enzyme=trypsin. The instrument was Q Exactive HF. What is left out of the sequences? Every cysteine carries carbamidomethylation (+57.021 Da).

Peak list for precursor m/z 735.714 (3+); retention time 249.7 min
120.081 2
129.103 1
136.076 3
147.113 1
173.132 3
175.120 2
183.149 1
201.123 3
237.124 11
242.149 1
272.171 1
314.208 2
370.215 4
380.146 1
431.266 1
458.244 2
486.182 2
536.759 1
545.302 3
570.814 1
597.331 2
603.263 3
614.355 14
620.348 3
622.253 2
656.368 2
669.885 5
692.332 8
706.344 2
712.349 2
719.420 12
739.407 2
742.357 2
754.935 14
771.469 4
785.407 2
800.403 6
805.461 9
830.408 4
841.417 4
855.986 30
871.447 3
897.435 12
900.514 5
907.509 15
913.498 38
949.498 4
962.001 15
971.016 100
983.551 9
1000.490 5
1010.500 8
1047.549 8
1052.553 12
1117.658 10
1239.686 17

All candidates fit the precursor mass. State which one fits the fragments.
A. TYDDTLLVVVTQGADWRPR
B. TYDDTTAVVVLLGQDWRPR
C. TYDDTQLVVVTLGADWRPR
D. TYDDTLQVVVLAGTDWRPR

The answer is B. The matched b and y ions number 10 for A, 15 for B, 10 for C and 9 for D.

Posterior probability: 99%
Assigned peaks: 175.12 is y1; 272.17 is y2; 614.36 is y4; 570.81 is y9 2+; 1239.69 is y10; 620.35 is y10 2+; 669.89 is y11 2+; 719.42 is y12 2+; 754.94 is y13 2+; 805.46 is y14 2+; 855.99 is y15 2+; 913.50 is y16 2+; 971.02 is y17 2+; 1052.55 is y18 2+; 380.15 is b3; 597.33 is y4-NH3; 712.35 is y5-NH3; 897.44 is y7-NH3; 1010.50 is y8-NH3; 962.00 is y17-H2O 2+; 237.12 is a2; 136.08 is Imm-Y